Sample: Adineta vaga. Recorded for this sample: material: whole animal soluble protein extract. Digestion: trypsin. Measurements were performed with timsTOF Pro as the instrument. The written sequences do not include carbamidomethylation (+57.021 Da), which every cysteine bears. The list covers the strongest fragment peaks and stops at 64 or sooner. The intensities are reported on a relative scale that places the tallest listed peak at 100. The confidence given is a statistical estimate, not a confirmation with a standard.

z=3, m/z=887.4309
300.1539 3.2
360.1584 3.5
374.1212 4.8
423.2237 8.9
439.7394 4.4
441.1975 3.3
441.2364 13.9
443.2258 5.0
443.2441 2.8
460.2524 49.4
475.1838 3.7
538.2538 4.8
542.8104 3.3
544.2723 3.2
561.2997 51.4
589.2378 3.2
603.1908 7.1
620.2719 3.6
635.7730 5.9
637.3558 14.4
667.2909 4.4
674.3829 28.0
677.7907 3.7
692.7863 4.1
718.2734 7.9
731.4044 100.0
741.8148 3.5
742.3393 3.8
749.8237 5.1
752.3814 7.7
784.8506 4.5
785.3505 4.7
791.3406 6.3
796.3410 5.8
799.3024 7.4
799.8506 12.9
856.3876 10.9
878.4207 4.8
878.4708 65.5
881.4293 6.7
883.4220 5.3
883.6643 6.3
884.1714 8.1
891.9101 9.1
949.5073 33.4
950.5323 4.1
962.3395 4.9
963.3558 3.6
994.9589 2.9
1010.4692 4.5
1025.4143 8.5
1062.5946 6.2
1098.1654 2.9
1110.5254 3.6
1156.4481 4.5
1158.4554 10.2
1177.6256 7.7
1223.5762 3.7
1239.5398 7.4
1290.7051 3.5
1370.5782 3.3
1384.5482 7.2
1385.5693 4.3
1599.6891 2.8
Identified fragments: 300.1539: DLA internal | 360.1584: DML internal | 374.1212: DEE internal | 423.2237: b4-H2O | 439.7394: y8^2+ | 441.1975: EPVD internal | 441.2364: b4 | 443.2258: y4-NH3 | 460.2524: y4 | 475.1838: DMLD internal | 538.2538: PEPVD internal | 544.2723: y5-NH3 | 561.2997: y5 | 637.3558: b6 | 667.2909: PEPVDE internal | 674.3829: y6 | 731.4044: y7 | 752.3814: b7 | 878.4708: y8 | 881.4293: b8 | 949.5073: y9 | 1010.4692: b9 | 1062.5946: y10 | 1110.5254: y20^2+ | 1177.6256: y11 | 1223.5762: y22^2+ | 1239.5398: b11 | 1290.7051: y12 | 1370.5782: b12
Candidates:
1. TLPEPVDEENDMLDLAFGLTPTSR (confident, 99%)
Mods: none
Formula: C115H182N28O42S
Mass error: +0.8 ppm
Bonds covered: 16 of 23
Residues whose order the peaks leave open: T1-L2, P3-E4, P5-V6, N10-D11, P21-R24